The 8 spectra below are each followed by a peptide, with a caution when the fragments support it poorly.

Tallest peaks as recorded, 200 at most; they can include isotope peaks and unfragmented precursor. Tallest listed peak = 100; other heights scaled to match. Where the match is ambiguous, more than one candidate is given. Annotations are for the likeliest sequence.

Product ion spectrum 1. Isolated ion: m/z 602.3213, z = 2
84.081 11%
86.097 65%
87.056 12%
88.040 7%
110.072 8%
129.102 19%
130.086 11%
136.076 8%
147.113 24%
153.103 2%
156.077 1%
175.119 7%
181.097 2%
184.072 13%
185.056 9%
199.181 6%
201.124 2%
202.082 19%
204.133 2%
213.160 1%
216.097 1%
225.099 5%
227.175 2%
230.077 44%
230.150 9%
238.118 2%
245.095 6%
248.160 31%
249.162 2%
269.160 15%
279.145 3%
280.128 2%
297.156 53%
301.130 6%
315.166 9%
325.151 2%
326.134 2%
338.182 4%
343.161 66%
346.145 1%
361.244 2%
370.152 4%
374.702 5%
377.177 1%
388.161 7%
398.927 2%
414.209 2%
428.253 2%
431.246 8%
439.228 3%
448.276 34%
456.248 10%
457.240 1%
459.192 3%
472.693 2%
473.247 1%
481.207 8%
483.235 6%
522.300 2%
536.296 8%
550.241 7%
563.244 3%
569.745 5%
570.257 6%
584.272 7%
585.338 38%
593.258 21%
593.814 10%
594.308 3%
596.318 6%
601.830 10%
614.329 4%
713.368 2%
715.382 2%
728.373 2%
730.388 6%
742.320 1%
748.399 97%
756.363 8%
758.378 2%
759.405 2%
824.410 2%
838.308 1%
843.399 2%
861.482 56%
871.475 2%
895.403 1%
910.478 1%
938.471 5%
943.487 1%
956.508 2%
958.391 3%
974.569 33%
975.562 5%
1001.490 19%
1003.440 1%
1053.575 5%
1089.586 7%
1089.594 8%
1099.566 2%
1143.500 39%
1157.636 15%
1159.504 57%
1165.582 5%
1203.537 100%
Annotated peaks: 84.081 = K-17 immonium, 86.097 = L/I immonium, 87.056 = a1, 110.072 = H immonium, 129.102 = y1-18, 130.086 = y1-17, 136.076 = Y immonium, 147.113 = y1, 199.181 = int LI-28, 201.124 = int SI, 202.082 = a2, 225.099 = int HS, 227.175 = int LI, 230.077 = b2, 230.150 = y2-18, 248.160 = y2, 249.162 = y2 13C, 301.130 = int YH, 315.166 = a3, 325.151 = b3-18, 326.134 = b3-17, 338.182 = int HSI, 343.161 = b3, 361.244 = y3, 370.152 = int YHS-18, 374.702 = y6(2+), 388.161 = int YHS, 428.253 = a4, 431.246 = y7(2+), 439.228 = int HSIT, 448.276 = y4, 456.248 = b4, 536.296 = y9-18(2+), 585.338 = y5, 593.814 = parent-17(2+), 728.373 = a6, 730.388 = y6-18, 748.399 = y6, 756.363 = b6, 843.399 = b7, 861.482 = y7, 938.471 = b8-18, 974.569 = y8, 1089.594 = y9
Best hit: NS[Formyl]LIYHSITK [80%]; alternatively [Formyl]-NSLIYHSITK [10%]
Too few site-determining ions to place the modification firmly.

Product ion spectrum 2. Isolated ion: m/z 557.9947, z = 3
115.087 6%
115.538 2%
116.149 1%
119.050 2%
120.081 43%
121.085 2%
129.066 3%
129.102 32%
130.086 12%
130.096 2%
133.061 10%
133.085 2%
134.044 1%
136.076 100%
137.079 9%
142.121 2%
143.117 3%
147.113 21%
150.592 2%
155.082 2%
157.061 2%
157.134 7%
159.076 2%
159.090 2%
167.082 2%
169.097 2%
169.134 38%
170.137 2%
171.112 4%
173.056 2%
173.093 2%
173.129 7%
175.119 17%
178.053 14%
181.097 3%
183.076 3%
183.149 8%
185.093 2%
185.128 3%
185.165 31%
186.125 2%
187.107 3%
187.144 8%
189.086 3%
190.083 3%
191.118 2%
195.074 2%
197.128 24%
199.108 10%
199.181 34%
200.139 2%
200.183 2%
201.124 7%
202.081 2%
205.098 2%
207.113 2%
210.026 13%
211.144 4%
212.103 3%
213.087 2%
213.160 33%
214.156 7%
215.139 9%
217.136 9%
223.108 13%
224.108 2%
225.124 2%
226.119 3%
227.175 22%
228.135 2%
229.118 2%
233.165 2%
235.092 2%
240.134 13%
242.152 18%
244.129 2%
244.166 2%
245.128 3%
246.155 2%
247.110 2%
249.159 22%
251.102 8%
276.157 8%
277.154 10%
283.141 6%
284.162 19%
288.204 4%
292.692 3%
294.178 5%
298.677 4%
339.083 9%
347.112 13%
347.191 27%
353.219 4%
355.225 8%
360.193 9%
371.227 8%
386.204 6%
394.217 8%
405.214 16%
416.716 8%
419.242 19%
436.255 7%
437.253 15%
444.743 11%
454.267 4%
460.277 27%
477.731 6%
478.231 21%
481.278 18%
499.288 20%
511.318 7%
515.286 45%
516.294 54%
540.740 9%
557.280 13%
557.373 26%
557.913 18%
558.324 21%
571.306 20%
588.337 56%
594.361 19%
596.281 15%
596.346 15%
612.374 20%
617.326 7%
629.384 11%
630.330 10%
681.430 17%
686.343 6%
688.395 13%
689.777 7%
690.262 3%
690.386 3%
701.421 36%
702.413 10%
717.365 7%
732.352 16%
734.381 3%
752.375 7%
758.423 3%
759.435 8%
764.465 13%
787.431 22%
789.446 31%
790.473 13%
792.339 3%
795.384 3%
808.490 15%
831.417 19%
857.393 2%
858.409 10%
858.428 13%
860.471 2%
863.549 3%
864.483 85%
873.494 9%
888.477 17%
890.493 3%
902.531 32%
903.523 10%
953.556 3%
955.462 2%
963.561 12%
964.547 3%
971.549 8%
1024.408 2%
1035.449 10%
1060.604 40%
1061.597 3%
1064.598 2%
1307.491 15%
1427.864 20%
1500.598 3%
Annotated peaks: 129.102 = y1-18, 130.086 = y1-17, 136.076 = Y immonium, 137.079 = Y immonium 13C, 147.113 = y1, 185.093 = b3-17(2+), 240.134 = b2-18, 276.157 = y2, 347.191 = y3, 360.193 = int PVY, 386.204 = b3, 405.214 = int YIQ, 460.277 = y4, 481.278 = b4-18, 499.288 = b4, 571.306 = y5-17, 588.337 = y5, 594.361 = b5-18, 612.374 = b5, 701.421 = y6, 790.473 = b7-18, 808.490 = b7, 864.483 = y7, 953.556 = b8-18, 963.561 = y8, 971.549 = b8, 1060.604 = y9
Best hit: EKQLLPVYIQIAT[Formyl]K [90%]
Modifications: formylation on T13; Backbone bonds with an ion: 11 of 13

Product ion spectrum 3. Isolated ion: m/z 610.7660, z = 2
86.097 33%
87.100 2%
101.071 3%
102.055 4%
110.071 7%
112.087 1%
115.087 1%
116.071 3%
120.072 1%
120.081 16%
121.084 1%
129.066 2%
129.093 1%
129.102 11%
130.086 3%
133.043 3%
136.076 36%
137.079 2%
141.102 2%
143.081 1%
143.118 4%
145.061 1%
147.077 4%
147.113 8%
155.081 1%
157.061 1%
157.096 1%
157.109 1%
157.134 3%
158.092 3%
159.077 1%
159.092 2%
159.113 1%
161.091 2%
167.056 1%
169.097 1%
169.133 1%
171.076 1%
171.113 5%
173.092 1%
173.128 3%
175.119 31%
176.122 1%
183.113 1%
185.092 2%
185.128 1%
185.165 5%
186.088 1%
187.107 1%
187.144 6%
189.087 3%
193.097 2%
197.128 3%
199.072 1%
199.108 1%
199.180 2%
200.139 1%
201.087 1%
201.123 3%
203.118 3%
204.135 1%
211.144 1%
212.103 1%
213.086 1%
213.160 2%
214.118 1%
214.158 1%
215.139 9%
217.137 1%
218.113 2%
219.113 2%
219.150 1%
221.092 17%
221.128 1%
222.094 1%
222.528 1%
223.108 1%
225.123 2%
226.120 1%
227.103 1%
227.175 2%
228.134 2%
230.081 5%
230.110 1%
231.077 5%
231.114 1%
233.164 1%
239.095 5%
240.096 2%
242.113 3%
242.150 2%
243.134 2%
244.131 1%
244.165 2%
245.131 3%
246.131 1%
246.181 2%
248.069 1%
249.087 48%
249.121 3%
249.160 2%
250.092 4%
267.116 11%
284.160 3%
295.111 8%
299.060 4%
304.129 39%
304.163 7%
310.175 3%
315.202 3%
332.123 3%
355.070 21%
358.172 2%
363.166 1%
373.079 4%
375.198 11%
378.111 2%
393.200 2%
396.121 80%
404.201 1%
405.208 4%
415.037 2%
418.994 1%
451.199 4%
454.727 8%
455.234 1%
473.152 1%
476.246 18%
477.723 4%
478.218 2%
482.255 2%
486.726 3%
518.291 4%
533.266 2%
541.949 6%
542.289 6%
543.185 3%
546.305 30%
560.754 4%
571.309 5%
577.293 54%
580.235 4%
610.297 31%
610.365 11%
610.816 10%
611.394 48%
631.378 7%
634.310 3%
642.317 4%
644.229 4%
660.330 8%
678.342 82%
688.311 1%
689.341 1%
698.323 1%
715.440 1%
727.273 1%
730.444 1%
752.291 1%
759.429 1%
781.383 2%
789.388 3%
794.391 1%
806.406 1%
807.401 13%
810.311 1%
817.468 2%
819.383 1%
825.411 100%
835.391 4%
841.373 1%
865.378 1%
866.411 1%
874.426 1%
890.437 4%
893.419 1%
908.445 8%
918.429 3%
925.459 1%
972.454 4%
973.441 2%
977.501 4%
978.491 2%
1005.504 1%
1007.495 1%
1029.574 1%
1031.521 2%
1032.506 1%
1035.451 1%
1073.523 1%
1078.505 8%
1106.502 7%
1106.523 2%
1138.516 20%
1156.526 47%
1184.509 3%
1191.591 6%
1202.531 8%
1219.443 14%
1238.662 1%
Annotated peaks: 102.055 = E immonium, 112.087 = R-17 immonium, 120.081 = F immonium, 121.084 = F immonium 13C, 136.076 = Y immonium, 137.079 = Y immonium 13C, 155.081 = int TA-18, 157.109 = y1-18, 158.092 = y1-17, 173.092 = int TA, 175.119 = y1, 176.122 = y1 13C, 201.087 = int AE, 221.092 = a2, 221.128 = int FT-28, 222.094 = a2 13C, 231.077 = b2-18, 231.114 = int FT-18, 249.087 = b2, 249.121 = int FT, 250.092 = b2 13C, 267.116 = int M[Oxidation]F-28, 295.111 = int M[Oxidation]F, 304.163 = y2, 332.123 = b3-64, 358.172 = y3-17, 375.198 = y3, 378.111 = b3-18, 396.121 = b3, 404.201 = y7-18(2+), 454.727 = y8-64(2+), 476.246 = y4, 477.723 = y8-18(2+), 486.726 = y8(2+), 543.185 = b4, 577.293 = y5, 580.235 = b5-64, 660.330 = y6-18, 678.342 = y6, 727.273 = b6-18, 807.401 = y7-18, 825.411 = y7, 908.445 = y8-64
Best hit: [Formyl]-GYM[Oxidation]FTTTAER [85%]
Modifications: formylation on the N-terminus and oxidation on M3; Backbone bonds with an ion: 8 of 9

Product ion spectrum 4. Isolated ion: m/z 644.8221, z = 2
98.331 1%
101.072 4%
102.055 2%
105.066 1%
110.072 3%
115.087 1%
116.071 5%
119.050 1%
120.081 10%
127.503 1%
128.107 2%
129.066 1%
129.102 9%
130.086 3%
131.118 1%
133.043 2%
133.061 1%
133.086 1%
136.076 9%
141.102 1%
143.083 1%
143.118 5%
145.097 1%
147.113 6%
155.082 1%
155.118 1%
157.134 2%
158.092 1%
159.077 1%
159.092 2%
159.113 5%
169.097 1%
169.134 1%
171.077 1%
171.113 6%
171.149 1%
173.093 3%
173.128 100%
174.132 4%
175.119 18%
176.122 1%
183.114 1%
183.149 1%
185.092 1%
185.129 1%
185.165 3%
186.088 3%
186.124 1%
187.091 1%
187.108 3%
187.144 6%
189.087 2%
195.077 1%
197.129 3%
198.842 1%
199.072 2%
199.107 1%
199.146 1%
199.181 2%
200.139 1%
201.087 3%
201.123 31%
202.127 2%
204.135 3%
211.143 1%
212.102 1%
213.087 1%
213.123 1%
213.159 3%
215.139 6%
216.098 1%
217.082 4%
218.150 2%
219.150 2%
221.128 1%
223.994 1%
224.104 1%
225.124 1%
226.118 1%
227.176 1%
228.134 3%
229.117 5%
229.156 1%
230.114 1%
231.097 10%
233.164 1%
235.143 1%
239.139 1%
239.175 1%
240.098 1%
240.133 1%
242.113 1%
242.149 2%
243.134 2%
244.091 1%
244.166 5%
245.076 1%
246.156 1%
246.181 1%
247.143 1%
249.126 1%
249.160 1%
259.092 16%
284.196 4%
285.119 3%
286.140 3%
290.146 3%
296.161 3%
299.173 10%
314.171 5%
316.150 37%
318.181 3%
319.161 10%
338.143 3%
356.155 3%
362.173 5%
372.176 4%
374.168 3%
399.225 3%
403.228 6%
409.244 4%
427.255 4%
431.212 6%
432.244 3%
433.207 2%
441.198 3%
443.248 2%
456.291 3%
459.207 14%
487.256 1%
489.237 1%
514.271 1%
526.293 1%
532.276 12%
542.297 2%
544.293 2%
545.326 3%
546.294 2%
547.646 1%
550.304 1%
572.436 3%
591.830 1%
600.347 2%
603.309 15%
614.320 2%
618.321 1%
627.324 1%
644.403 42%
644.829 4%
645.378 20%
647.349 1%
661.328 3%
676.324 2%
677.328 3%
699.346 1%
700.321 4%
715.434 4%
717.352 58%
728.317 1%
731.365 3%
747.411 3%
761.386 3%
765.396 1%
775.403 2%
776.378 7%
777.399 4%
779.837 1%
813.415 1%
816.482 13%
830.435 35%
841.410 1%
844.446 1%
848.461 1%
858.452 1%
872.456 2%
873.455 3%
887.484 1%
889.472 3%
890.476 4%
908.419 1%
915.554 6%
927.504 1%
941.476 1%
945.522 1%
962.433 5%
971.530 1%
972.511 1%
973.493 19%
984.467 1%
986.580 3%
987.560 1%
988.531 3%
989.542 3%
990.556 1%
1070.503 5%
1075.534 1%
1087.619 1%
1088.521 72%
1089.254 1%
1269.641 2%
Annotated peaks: 102.055 = E immonium, 158.092 = y1-17, 173.093 = int AE-28, 173.128 = a2, 174.132 = a2 13C, 175.119 = y1, 176.122 = y1 13C, 183.114 = b2-18, 186.088 = int NA, 187.091 = int NA 13C, 200.139 = int IN-28, 201.087 = int AE, 201.123 = b2, 202.127 = b2 13C, 215.139 = int EL-28, 225.124 = int EL-18, 228.134 = int IN, 229.117 = int ID, 231.097 = int DE[Methyl]-28, 243.134 = int EL, 259.092 = int DE[Methyl], 290.146 = y2, 296.161 = int AEL-18, 299.173 = int INA, 314.171 = int AEL, 316.150 = b3, 372.176 = int IDE[Methyl], 403.228 = y3, 431.212 = a4, 441.198 = b4-18, 459.207 = b4, 487.256 = y8(2+), 532.276 = y4, 603.309 = y5, 699.346 = y6-18, 700.321 = y6-17, 717.352 = y6, 813.415 = y7-17, 830.435 = y7, 973.493 = y8, 1070.503 = y9-18, 1088.521 = y9
Best hit: SIDE[Methyl]INAELDR [90%]
Modifications: methylation on E4; Backbone bonds with an ion: 9 of 10; Source protein: Phragmoplastin DRP1C (DRP1C, Q8LF21)

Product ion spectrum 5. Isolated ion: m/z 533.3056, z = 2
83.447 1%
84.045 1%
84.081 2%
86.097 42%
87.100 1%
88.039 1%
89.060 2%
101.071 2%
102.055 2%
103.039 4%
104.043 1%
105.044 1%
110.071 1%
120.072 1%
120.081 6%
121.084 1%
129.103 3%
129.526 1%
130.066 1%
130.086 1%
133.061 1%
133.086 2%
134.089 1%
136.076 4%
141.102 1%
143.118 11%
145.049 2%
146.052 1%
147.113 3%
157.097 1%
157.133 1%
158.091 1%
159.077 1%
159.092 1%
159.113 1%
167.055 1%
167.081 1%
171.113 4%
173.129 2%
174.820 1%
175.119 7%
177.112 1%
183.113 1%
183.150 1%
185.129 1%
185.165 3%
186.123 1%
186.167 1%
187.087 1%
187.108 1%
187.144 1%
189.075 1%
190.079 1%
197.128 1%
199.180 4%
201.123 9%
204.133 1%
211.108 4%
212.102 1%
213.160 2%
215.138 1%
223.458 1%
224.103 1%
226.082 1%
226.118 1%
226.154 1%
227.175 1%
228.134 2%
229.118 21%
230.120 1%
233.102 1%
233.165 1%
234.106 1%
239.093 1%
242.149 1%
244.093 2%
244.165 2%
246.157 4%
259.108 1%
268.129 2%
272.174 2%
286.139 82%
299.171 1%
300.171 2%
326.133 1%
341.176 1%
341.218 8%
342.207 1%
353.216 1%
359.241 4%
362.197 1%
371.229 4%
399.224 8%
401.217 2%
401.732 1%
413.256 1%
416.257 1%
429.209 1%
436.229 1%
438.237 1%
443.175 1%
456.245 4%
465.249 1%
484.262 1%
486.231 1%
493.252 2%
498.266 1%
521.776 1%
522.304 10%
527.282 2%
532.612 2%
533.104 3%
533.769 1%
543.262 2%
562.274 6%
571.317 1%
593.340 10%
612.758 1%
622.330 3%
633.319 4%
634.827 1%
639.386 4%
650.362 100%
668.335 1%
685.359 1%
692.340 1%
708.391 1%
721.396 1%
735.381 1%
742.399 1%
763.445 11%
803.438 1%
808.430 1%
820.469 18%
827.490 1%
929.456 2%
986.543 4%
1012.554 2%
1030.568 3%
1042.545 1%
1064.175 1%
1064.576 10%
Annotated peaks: none made
Best hit: no confident match

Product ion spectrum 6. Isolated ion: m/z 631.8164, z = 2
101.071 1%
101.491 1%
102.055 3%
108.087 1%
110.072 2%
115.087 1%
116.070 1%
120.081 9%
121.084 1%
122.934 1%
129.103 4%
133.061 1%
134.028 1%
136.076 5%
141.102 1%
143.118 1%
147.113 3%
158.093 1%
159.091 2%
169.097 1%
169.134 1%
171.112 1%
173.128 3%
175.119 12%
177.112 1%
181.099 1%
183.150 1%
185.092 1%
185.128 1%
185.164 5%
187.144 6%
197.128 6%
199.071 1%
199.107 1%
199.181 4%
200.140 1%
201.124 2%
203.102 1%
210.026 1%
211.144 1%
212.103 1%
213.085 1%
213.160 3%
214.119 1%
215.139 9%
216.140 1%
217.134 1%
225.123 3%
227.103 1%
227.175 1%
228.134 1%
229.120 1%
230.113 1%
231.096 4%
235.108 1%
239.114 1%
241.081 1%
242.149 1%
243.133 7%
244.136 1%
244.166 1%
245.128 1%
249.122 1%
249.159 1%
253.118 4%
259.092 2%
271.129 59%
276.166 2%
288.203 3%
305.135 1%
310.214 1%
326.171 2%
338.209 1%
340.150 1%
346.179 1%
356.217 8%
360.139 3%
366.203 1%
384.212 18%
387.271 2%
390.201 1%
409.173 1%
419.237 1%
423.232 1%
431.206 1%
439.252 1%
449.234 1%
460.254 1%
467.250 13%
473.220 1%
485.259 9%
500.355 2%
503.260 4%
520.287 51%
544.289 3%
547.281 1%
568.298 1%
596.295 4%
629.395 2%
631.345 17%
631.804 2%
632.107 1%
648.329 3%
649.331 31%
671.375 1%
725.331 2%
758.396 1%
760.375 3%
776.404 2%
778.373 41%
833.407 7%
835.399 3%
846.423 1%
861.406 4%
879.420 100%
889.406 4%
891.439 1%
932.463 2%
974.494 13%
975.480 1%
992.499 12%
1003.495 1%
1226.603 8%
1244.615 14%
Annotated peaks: 102.055 = E immonium, 120.081 = F immonium, 121.084 = F immonium 13C, 158.093 = y1-17, 175.119 = y1, 187.144 = int LT-28, 197.128 = int LT-18, 199.107 = int EP-28, 199.181 = int LL-28, 203.102 = int TE-28, 213.085 = int TE-18, 215.139 = int LT, 217.134 = int PF-28, 227.103 = int EP, 227.175 = int LL, 231.096 = int TE, 241.081 = int EE-18, 243.133 = a2, 244.136 = a2 13C, 245.128 = int PF, 249.122 = int FT, 253.118 = b2-18, 259.092 = int EE, 271.129 = b2, 276.166 = y2, 346.179 = int PFT, 356.217 = a3, 360.139 = int TEE, 366.203 = b3-18, 384.212 = b3, 423.232 = y3, 431.206 = y7-18(2+), 467.250 = b4-18, 473.220 = int LTEE, 485.259 = b4, 503.260 = y4-17, 520.287 = y4, 544.289 = y9-18(2+), 596.295 = b5-18, 649.331 = y5, 725.331 = b6-18, 778.373 = y6, 861.406 = y7-18, 879.420 = y7, 974.494 = y8-18, 975.480 = y8-17, 992.499 = y8
Best hit: [Formyl]-ELLTEEPFTR [80%]

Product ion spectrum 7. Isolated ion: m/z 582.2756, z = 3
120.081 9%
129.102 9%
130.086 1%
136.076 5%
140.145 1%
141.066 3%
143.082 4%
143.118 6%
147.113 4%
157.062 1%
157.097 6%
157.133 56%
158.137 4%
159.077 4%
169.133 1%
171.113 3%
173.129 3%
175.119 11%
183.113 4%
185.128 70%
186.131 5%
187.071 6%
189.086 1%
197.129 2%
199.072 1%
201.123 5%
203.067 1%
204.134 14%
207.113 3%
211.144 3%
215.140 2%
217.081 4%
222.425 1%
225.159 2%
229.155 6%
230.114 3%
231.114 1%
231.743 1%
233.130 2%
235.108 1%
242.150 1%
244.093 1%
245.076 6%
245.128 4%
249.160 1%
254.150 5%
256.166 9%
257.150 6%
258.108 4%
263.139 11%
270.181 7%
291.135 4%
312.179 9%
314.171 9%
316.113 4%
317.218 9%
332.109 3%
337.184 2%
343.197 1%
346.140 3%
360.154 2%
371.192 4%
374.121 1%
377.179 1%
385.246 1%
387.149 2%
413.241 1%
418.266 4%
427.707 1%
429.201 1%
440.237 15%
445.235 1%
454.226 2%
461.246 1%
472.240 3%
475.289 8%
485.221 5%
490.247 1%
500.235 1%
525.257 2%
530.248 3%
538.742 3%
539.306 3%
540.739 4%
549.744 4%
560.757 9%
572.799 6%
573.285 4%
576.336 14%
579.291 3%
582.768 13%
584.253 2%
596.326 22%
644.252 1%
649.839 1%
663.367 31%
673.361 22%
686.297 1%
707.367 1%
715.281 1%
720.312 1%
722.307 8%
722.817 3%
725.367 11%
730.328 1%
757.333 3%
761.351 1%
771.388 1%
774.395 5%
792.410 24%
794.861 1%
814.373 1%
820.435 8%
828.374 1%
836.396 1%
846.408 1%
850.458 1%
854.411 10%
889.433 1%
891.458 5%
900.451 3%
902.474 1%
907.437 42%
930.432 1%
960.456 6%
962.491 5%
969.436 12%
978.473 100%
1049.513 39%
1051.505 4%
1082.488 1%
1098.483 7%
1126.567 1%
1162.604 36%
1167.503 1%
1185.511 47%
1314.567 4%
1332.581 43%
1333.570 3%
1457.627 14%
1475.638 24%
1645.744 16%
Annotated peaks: 120.081 = F immonium, 129.102 = a2, 157.097 = b2, 175.119 = y1, 270.181 = b3, 312.179 = y2, 314.171 = int GIE[Methyl], 316.113 = int EEG, 332.109 = int SED, 374.121 = int EDE, 385.246 = a4, 413.241 = b4, 427.707 = y7(2+), 440.237 = y3, 485.221 = y8(2+), 530.248 = y13(3+), 539.306 = y4, 540.739 = y9-18(2+), 549.744 = y9(2+), 584.253 = y10-18(2+), 596.326 = y5, 725.367 = y6, 794.861 = y13(2+), 814.373 = y14-18(2+), 836.396 = y7-18, 854.411 = y7, 969.436 = y8, 1098.483 = y9, 1167.503 = y10-18, 1185.511 = y10, 1314.567 = y11-18, 1332.581 = y11, 1457.627 = y12-18, 1475.638 = y12, 1645.744 = y14
Best hit: VGIE[Methyl]FSEDEEGVQHR [90%]
Modifications: methylation on E4; Backbone bonds with an ion: 14 of 14

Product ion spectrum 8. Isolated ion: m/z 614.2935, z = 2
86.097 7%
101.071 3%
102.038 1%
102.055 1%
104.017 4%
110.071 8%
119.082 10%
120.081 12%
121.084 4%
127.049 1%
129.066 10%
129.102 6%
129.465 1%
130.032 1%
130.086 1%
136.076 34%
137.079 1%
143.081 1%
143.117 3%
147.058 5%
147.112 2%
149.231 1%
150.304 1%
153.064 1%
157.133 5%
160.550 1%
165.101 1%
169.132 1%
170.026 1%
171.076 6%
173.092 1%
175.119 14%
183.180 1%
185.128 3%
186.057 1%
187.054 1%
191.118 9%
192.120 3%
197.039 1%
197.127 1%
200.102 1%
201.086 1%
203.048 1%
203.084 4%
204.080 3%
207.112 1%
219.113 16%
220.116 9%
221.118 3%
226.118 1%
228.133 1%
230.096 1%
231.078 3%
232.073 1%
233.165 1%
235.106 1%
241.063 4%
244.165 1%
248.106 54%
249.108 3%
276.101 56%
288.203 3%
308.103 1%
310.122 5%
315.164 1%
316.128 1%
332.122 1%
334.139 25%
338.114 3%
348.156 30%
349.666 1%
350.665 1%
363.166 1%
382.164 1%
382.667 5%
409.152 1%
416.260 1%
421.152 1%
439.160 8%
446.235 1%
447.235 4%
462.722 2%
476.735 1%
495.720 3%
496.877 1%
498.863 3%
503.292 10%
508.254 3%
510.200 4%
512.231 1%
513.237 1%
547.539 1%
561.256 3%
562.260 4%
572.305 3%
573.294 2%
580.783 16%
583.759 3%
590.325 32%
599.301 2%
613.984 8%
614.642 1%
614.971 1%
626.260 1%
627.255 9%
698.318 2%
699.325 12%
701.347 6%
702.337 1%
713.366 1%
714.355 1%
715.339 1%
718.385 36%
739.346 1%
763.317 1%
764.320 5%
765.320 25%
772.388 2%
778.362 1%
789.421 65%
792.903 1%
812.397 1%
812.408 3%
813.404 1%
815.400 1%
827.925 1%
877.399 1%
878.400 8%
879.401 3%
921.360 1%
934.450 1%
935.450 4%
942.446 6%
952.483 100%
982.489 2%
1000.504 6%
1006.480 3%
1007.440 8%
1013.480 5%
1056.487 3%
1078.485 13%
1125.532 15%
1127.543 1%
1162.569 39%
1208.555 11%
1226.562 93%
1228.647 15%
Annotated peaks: 86.097 = L/I immonium, 101.071 = Q immonium, 136.076 = Y immonium, 137.079 = Y immonium 13C, 175.119 = y1, 200.102 = int AQ, 207.112 = int YA-28, 235.106 = int YA, 248.106 = a2, 249.108 = a2 13C, 276.101 = b2, 288.203 = y2, 310.122 = int C[Propionamide]Y-28, 338.114 = int C[Propionamide]Y, 363.166 = int YAQ, 409.152 = int C[Propionamide]YA, 416.260 = y3, 421.152 = b3-18, 439.160 = b3, 503.292 = y4, 510.200 = b4, 573.294 = y5-17, 590.325 = y5, 718.385 = y6, 772.388 = y7-17, 789.421 = y7, 935.450 = y8-17, 952.483 = y8
Best hit: TC[Propionamide]YAQSSQIR [75%]

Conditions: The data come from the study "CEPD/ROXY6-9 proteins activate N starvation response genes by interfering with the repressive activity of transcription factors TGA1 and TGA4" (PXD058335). The sample derives from Arabidopsis thaliana. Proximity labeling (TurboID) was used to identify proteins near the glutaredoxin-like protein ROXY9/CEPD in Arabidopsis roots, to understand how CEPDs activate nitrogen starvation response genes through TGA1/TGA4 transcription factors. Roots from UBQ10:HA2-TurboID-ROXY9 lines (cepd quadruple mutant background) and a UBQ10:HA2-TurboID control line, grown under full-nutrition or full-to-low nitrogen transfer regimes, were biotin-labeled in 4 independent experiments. For digestion, trypsin was used. What were the spectra measured on? Q Exactive HF. Where isotope peaks gave a fragment's charge, it was converted to its singly charged m/z.